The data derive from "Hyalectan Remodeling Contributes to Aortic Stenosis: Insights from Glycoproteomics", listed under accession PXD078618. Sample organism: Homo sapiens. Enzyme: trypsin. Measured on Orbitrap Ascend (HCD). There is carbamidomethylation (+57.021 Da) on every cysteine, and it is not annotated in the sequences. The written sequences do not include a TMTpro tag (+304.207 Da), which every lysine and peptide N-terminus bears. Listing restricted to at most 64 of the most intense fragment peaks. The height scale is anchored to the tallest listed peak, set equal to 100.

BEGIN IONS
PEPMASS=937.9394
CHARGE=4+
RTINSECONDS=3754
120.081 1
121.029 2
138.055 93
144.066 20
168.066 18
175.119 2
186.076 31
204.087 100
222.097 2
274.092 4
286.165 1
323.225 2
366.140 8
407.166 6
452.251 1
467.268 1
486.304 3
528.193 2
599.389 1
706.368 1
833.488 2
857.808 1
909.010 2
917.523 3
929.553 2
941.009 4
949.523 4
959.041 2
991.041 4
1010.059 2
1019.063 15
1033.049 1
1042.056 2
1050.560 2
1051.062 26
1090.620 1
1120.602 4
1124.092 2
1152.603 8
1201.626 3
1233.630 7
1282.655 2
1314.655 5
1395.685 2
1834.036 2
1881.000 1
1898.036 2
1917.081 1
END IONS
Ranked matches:
* M[+15.9949]IEN[+1850.6926]GSLSFLPTLR (90%)
Elemental formula: C150[13C]7H259N25[15N]2O74S
Calculated mass: 3747.7230 Da
Precursor mass error: +1.5 ppm
Bond coverage: 6 of 13
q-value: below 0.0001
Source protein: Biglycan (BGN, P21810)
Position in protein: 267-280
Protein's organism: Homo sapiens
Precursor neutral mass: 3747.728 Da
Order not shown by the fragments: I2-N4, G5-L7, S8-F9, P11-L13
Peaks accounted for:
175.119,y1+
486.304,y4+
599.389,y5+
833.488,y7+
1090.620,y10+
452.251,b1+
929.553,y8-NH3+
138.055,HexNAc fragment
144.066,HexNAc fragment
168.066,HexNAc-2H2O
186.076,HexNAc-H2O
204.087,HexNAc
366.140,HexHexNAc
528.193,Hex2HexNAc
949.523,Y0++
1051.062,Y1++
1124.092,Y1+Fuc++
1233.630,Y3++
1314.655,Y4++
1395.685,Y5++
1898.036,Y0+
120.081,imm(F)